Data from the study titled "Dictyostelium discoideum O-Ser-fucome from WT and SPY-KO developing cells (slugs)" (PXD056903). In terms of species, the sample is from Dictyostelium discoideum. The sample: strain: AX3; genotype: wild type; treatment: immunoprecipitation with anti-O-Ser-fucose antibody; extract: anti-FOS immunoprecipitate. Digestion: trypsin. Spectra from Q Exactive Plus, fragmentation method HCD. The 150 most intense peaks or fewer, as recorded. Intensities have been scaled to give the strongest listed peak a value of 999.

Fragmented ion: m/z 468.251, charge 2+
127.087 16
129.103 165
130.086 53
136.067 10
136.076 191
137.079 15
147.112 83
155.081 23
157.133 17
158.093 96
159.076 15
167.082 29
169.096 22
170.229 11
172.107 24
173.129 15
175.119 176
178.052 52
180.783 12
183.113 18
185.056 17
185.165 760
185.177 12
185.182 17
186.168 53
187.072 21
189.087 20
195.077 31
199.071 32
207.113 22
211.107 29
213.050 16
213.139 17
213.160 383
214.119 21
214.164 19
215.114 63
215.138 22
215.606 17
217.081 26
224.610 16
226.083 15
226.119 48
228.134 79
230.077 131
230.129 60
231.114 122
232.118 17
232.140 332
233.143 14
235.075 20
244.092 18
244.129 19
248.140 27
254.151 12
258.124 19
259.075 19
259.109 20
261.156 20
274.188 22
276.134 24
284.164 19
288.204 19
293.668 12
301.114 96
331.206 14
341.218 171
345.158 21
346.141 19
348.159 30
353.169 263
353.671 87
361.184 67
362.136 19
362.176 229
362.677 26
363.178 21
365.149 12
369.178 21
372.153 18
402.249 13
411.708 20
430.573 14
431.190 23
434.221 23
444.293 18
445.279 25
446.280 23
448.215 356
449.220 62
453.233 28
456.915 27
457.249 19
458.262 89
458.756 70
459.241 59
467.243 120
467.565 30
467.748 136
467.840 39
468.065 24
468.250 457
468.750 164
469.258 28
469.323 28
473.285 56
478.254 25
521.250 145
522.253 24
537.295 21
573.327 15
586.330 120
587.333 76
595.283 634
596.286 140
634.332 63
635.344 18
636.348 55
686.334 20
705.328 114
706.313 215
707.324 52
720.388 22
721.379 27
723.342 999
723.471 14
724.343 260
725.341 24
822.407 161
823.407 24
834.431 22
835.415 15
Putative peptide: IVQFSEGR [confident, 99%]
Explained intensity: 67% | Cleavages seen: 7 of 7 | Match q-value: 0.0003
Peak identities: 158.093 y1-NH3, 159.076 internal-EG-CO, 175.119 y1, 185.165 a2, 186.168 a2 isotope, 187.072 internal-EG, 189.087 internal-SE-CO, 199.071 internal-SE-H2O, 213.160 b2, 214.164 b2 isotope, 215.114 y2-NH3, 215.606 y4-H2O++, 217.081 internal-SE, 224.610 y4++, 228.134 internal-VQ, 232.140 y2, 233.143 y2 isotope, 248.140 internal-QF-CO, 276.134 internal-QF, 341.218 b3, 353.169 y6-H2O++, 353.671 y6-H2O++ isotope, 361.184 y3, 362.176 y6++, 362.677 y6++ isotope, 363.178 y6++ 2nd isotope, 411.708 y7++, 431.190 y4-NH3, 448.215 y4, 449.220 y4 isotope, 459.241 precursor-H2O++, 468.250 precursor++, 468.750 precursor++ isotope, 595.283 y5, 596.286 y5 isotope, 705.328 y6-H2O, 706.313 y6-NH3, 723.342 y6, 724.343 y6 isotope, 725.341 y6 2nd isotope, 822.407 y7, 823.407 y7 isotope